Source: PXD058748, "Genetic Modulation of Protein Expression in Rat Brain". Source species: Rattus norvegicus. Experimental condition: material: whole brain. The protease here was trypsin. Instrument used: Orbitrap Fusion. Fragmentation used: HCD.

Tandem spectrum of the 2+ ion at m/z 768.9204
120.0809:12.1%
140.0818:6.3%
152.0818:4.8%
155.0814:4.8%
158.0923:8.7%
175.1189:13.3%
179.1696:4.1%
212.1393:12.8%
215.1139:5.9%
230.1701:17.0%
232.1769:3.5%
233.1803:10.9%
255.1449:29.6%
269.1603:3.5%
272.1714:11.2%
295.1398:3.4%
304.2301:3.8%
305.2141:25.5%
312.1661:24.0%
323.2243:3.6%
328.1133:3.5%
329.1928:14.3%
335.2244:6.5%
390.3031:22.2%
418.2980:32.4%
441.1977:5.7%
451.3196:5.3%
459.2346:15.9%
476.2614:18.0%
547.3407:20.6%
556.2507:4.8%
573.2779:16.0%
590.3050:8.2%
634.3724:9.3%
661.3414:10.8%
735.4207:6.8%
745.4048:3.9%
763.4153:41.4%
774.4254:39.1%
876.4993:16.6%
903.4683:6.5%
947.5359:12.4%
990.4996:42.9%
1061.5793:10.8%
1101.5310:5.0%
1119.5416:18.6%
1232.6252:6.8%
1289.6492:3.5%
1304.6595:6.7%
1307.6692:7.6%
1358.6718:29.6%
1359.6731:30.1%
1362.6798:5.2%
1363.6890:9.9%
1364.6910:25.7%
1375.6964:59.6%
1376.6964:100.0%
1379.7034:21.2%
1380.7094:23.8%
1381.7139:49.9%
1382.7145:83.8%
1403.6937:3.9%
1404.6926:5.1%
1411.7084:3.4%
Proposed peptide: (tmtpro)-LESELANFGPR
P(correct): 99%
Not ruled out: none
Precursor mass error: -0.4 ppm | Matched intensity: 46% | Backbone bonds with an ion: 10 of 10 | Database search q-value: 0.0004 | Order not shown by the fragments: none
Marked peaks: 120.08 imm(F) | 155.08 GP internal | 158.09 y_1-NH3 | 175.12 y_1 | 255.14 y_2-NH3 | 272.17 y_2 | 305.21 cleaved tag | 312.17 y_3-NH3 | 329.19 y_3 | 390.30 a_1 | 418.30 b_1 | 459.23 y_4-NH3 | 476.26 y_4 | 547.34 b_2 | 573.28 y_5-NH3 | 590.31 y_5 | 634.37 b_3 | 661.34 y_6 | 735.42 a_4 | 745.40 b_4-H2O | 763.42 b_4 | 774.43 y_7 | 876.50 b_5 | 903.47 y_8 | 947.54 b_6 | 990.50 y_9 | 1061.58 b_7 | 1101.53 y_10-H2O | 1119.54 y_10